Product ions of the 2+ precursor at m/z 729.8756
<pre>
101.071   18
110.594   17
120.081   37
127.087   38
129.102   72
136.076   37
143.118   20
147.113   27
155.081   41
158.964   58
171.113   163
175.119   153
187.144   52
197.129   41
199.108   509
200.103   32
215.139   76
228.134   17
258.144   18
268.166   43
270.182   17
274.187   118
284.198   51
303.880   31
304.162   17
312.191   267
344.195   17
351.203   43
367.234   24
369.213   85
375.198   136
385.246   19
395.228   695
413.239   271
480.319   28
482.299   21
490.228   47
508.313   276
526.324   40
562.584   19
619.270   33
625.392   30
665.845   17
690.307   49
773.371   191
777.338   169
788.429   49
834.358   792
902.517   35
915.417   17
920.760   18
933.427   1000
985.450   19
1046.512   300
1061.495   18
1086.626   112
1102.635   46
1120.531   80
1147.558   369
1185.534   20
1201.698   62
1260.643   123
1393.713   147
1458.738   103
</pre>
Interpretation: (+26)-TALTIVGSAEDAER (85%)
Theoretical neutral mass: 1457.7362 Da
Explained intensity: 78%
Bond coverage: 12 of 13
Taxon: Nitrososphaera viennensis
Precursor neutral mass: 1457.737 Da
Annotated peaks: a2 = 171.113; y1 = 175.119; internal-LT-CO = 187.144; internal-LT-H2O = 197.129; b2 = 199.108; internal-LT = 215.139; internal-IVG = 270.182; a3 = 284.198; y2 = 304.162; b3 = 312.191; y3 = 375.198; a4 = 385.246; b4-H2O = 395.228; b4 = 413.239; y4 = 490.228; b5-H2O = 508.313; b5 = 526.324; y5 = 619.270; b6 = 625.392; y6 = 690.307; y7 = 777.338; y8 = 834.358; y9-H2O = 915.417; y9 = 933.427; y10 = 1046.512; y11 = 1147.558; y12 = 1260.643; p = 1458.738

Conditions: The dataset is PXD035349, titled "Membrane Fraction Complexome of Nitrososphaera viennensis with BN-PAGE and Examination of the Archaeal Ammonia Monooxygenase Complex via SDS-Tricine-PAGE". Source organism: Nitrososphaera viennensis EN76. Sample details: strain: EN76; material: membrane fraction; medium: freshwater medium with ammonium chloride and pyruvate; setting: continuous bioreactor culture; extract: n-dodecyl-beta-D-maltoside solubilised membrane proteins, gel bands. The digesting enzyme was trypsin. Acquisition was done on Q Exactive HF. Fragment m/z values are singly charged equivalents where a charge could be assigned, and as recorded otherwise.